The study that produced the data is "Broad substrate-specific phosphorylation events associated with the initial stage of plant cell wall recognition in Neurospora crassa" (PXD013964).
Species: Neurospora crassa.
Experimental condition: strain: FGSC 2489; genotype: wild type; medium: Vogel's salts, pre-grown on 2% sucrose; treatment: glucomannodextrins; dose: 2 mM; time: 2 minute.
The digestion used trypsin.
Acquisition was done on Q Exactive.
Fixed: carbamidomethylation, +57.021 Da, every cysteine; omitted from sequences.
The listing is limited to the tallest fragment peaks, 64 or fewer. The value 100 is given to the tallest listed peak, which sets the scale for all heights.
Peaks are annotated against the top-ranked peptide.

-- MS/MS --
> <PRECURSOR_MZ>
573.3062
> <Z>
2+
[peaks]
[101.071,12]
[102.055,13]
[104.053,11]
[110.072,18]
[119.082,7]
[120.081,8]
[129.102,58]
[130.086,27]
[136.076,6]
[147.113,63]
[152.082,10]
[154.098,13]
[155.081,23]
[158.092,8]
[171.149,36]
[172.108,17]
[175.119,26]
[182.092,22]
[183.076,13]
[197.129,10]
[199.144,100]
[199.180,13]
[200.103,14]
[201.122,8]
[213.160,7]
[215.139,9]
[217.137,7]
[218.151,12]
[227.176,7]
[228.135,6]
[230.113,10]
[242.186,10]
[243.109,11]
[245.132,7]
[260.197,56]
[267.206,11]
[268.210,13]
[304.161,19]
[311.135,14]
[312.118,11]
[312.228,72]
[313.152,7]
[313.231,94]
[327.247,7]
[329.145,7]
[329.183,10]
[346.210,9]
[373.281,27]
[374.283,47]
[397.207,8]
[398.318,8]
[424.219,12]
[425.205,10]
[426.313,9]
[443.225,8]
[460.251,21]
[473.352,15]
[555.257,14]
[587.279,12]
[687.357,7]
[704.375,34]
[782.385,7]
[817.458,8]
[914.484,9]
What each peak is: 147.113 is y1, 218.151 is y2, 346.210 is y3, 460.251 is y4, 704.375 is y6, 817.458 is y7, 200.103 is b2, 329.145 is b3, 129.102 is y1-H2O, 130.086 is y1-NH3, 201.122 is y2-NH3, 329.183 is y3-NH3, 443.225 is y4-NH3, 687.357 is y6-NH3, 182.092 is b2-H2O, 183.076 is b2-NH3, 311.135 is b3-H2O, 312.118 is b3-NH3, 424.219 is b4-H2O, 425.205 is b4-NH3, 555.257 is b5-H2O, 782.385 is b7-H2O, 101.071 is a1, 172.108 is a2, 102.055 is imm(E), 104.053 is imm(M)
First choice: QAEIMLNQAK
Estimated confidence: 99%
Mods: none
Formula: C48H84N14O16S
Mass error: +5.9 ppm
Cleavages seen: 7 of 9
From protein: Importin beta-2 subunit (NCU03690, Q1K804)
Residues: 31-40
Observed mass: 1144.598 Da
Stretches of unproven order: Q1-A2, M5-L6